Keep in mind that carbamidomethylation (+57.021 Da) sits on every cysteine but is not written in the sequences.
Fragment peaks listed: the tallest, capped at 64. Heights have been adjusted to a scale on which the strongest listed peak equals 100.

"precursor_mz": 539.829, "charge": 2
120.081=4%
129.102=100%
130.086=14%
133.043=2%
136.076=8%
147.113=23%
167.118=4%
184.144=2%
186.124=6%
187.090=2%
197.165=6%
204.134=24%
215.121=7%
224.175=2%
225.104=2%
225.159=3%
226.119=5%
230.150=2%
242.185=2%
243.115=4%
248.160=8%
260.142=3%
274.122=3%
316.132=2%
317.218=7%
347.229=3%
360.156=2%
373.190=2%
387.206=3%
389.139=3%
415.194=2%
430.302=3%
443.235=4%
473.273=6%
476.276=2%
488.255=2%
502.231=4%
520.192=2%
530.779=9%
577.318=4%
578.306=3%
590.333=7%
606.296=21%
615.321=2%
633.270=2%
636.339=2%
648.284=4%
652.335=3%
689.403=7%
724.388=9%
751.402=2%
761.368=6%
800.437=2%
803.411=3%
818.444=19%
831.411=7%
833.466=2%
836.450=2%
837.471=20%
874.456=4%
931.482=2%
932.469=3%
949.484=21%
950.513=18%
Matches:
1. KLLFTETVK (prob. 0.98)
Chemical formula: C51H87N11O14 | Theoretical neutral mass: 1077.6434 Da | Explained intensity: 40% | Cleavages seen: 6 of 8 | From protein: Apolipoprotein Ba (apoba, A0A8C4DSJ0) | Residues: 2761-2769 | Observed mass: 1077.643 Da | Residues the ladder does not order: K1-L2, T7-V8
Fragment assignments:
m/z 129.102: y1-H2O
m/z 147.113: y1
m/z 837.471: y7
m/z 130.086: y1-NH3
m/z 724.388: y6
m/z 120.081: Imm-F
m/z 577.318: y5
m/z 347.229: y3
m/z 225.159: b2-NH3
m/z 476.276: y4
m/z 242.185: b2
m/z 224.175: b2-H2O
Another precursor seems to contribute: KMEVCLLGK, 2+, precursor 539.29. Ions: y2 204.134, b2 260.142, y3 317.218, y4 430.302, b4 488.255, y5 590.333, b5 648.284, y6 689.403, b6 761.368, y7 818.444, b7 874.456, y8 949.484

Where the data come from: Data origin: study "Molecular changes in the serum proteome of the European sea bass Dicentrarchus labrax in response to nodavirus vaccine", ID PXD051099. The sample comes from Dicentrarchus labrax. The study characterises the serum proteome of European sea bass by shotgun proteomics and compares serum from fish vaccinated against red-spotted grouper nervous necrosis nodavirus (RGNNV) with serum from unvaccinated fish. Experimental condition: material: blood serum. Cleaved with trypsin. The mass spectrometer used for acquisition was Orbitrap Exploris 480.